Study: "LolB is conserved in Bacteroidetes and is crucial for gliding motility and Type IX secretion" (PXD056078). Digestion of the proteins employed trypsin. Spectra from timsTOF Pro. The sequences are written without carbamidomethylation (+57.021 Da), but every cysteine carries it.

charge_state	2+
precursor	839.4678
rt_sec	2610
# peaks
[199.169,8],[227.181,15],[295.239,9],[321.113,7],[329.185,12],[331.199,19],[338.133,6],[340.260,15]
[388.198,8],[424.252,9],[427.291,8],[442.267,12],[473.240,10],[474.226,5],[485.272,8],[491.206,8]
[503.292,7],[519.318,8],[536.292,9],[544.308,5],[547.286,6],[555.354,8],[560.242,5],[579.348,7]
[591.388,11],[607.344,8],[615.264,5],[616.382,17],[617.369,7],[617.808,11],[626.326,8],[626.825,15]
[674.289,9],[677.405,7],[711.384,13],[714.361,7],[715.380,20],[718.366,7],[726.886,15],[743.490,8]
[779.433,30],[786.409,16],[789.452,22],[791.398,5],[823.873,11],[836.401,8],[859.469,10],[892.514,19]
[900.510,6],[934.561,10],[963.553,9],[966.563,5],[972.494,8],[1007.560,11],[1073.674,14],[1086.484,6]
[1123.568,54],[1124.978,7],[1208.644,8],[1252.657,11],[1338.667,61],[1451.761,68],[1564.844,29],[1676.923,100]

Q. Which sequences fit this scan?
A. IILSQCAIYLATSPK
Probability: 0.99
Other candidates: none found

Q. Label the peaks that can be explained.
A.
329.185 → internal LSQ
331.199 → y(3)
340.260 → b(3)
427.291 → b(4)
442.267 → internal ILSQ
485.272 → y(5)-H2O
555.354 → b(5)
617.808 → y(11)-NH3^2
626.326 → y(11)^2
715.380 → b(6)
779.433 → y(7)
786.409 → b(7)
892.514 → y(8)
963.553 → y(9)
1123.568 → y(10)
1338.667 → y(12)
1451.761 → y(13)
1564.844 → y(14)